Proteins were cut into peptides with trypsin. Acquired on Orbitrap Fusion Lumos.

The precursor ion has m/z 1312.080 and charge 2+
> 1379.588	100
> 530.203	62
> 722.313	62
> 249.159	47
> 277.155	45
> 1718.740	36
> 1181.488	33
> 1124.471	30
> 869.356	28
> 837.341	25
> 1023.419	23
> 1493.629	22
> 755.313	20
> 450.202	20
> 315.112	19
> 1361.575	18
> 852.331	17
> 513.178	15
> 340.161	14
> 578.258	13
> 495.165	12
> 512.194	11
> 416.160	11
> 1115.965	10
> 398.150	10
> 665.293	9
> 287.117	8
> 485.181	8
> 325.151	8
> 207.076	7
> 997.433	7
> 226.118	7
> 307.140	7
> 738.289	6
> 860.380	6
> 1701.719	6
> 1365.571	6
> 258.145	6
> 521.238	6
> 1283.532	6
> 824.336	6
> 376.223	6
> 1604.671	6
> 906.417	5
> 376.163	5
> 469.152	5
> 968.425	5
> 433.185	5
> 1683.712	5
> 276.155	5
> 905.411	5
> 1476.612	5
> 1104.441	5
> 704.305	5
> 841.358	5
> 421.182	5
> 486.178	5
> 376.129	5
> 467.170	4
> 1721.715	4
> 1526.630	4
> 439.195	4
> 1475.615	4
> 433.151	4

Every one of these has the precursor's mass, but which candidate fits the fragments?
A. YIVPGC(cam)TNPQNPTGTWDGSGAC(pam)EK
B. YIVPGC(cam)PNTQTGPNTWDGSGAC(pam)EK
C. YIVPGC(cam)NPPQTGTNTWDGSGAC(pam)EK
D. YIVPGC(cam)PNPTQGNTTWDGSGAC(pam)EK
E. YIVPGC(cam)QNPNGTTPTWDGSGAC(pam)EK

Selected: A, YIVPGC(cam)TNPQNPTGTWDGSGAC(pam)EK. b and y ions matched: 16 for A, 12 for B, 11 for C, 11 for D and 11 for E.

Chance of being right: 90%
Peak labels: int. PQ 226.118 | a2 249.159 | y2-H2O 258.145 | y2 276.155 | b2 277.155 | int. PGC(cam) 315.112 | int. NPQ 340.161 | int. C(cam)TN 376.129 | b3 376.223 | int. PGC(cam)T 416.160 | int. GC(cam)TN 433.151 | y3 450.202 | y4 521.238 | int. PGC(cam)TN 530.203 | y5 578.258 | y6 665.293 | y7-H2O 704.305 | y7 722.313 | y8 837.341 | b8 905.411 | b8 isotope 906.417 | y9 1023.419 | y21-NH3++ 1115.965 | y10 1124.471 | y11 1181.488 | y13-H2O 1361.575 | y13 1379.588 | y14-H2O 1475.615 | y14-NH3 1476.612 | y14 1493.629 | y15-NH3 1604.671 | y16-NH3 1701.719 | y16 1718.740